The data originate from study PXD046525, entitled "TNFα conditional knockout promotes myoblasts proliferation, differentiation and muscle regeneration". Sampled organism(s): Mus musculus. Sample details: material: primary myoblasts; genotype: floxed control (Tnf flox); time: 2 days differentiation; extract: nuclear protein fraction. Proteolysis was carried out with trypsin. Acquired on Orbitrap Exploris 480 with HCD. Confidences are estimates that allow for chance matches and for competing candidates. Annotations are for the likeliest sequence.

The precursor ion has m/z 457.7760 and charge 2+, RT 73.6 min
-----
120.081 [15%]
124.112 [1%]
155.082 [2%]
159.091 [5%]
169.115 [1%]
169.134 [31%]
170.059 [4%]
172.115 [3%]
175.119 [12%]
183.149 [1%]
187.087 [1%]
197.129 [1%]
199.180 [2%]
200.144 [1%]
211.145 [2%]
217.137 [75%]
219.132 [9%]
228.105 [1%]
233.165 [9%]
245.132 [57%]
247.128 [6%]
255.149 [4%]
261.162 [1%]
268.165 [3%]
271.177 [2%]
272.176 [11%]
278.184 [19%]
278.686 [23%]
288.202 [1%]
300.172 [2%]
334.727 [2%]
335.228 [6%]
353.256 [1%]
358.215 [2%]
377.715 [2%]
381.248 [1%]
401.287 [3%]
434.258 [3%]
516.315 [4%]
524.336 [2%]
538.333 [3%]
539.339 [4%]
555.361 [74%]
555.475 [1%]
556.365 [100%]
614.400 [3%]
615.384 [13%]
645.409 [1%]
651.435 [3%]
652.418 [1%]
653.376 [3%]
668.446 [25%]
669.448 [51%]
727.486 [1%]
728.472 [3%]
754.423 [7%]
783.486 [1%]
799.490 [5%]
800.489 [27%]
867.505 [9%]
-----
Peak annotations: 175.119: y1 +R, 288.202: y2 +I, 401.287: y3 +L, 615.384: y5 +DV, 728.472: y6 +L, 300.172: b2 +WL, 271.177: y2-NH3, 272.176: a2, 159.091: immonium W
Ranking:
#1 WLDVLIR [90%]
PTMs: none | Formula: C44H71N11O10 | Calculated mass: 913.5385 Da | Precursor mass error: -1.2 ppm | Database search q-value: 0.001 | From protein: Phosphatidylinositol 3,4,5-trisphosphate-dependent Rac exchanger 1 protein (Prex1, B2RXQ5) | Organism: Mus musculus